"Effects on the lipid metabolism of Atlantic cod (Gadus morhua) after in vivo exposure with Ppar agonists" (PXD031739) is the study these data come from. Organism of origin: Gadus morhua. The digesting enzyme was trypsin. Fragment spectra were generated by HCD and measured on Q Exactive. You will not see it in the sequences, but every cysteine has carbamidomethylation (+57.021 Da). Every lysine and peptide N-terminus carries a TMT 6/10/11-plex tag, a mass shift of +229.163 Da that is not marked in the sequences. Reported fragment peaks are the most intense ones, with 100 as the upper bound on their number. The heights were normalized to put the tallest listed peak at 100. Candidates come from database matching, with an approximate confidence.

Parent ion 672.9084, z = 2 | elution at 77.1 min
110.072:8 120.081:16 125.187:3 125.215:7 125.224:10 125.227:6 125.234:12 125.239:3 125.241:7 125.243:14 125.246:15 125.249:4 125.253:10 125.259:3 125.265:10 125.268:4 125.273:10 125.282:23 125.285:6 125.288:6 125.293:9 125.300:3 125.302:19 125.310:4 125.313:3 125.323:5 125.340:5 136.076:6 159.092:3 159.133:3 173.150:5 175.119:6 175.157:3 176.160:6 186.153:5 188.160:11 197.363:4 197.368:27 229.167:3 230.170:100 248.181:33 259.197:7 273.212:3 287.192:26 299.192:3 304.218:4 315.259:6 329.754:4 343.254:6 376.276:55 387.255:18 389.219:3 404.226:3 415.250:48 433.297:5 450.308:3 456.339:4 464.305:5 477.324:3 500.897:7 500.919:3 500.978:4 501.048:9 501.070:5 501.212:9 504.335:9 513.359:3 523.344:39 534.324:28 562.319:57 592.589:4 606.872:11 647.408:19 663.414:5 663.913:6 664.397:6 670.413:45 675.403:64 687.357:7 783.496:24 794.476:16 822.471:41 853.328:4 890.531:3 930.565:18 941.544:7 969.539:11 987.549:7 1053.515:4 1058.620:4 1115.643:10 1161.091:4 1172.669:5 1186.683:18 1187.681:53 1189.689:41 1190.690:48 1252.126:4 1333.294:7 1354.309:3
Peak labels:
  230.17 cleaved tag
  675.40 b4
  562.32 b3
  376.28 y1
  415.25 b2
  670.41 y3
  822.47 b5
  523.34 y2
  534.32 a3
  287.19 b1
  783.50 y4
  647.41 a4
  387.26 a2
  930.57 y5
  794.48 a5
  120.08 imm F
  969.54 b6
  941.54 a6
  259.20 a1
  664.40 precursor-NH3²⁺
  1058.62 y6
  389.22 internal QFL
Rank 1: GQFLFFK (near certain, 99%)
Mods: only the fixed ones; Formula: C62[13C]8H103N11[15N]2O13; Monoisotopic mass: 1343.8007 Da; Mass error: +1.1 ppm; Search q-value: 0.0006; Species: Gadus morhua